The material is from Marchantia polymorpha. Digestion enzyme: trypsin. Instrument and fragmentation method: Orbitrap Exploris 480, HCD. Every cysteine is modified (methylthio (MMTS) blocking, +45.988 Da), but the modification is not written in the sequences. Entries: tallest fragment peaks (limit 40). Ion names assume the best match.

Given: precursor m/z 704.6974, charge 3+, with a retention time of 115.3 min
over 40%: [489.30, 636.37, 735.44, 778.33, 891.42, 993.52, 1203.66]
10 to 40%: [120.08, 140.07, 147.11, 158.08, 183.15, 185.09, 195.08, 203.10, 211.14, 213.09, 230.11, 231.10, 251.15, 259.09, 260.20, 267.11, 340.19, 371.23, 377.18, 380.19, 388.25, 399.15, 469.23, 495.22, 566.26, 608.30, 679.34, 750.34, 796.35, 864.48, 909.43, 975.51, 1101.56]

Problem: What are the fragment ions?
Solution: {"147.11": "y1 +K", "260.20": "y2 +L", "388.25": "y3 +Q", "489.30": "y4 +T", "636.37": "y5 +F", "735.44": "y6 +V", "864.48": "y7 +E", "993.52": "y8 +E", "1203.66": "y10 +PI", "231.10": "b2 +ET", "796.35": "b7", "909.43": "b8 +I", "371.23": "y3-NH3", "975.51": "y8-H2O", "213.09": "b2-H2O", "399.15": "b4-H2O", "778.33": "b7-H2O", "891.42": "b8-H2O", "1101.56": "b10-H2O", "203.10": "a2", "183.15": "internal IP-CO", "211.14": "internal IP", "230.11": "internal TQ", "251.15": "internal HI", "259.09": "internal EE", "267.11": "internal EH", "340.19": "internal PIE", "377.18": "internal FTQ", "380.19": "internal LEH", "469.23": "internal PIEE", "495.22": "internal DLEH", "120.08": "imm(F)"}

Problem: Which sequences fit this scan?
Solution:
  ETADLEHIPIEEVFTQLK, 99%

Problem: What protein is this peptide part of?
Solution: Plasma membrane ATPase (Mp_3g12390, A0AAF6B024), residues 14 to 31; it is shared, with other genes numbering 1.

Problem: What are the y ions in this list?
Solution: y1, y2, y3, y4, y5, y6, y7, y8 and y10.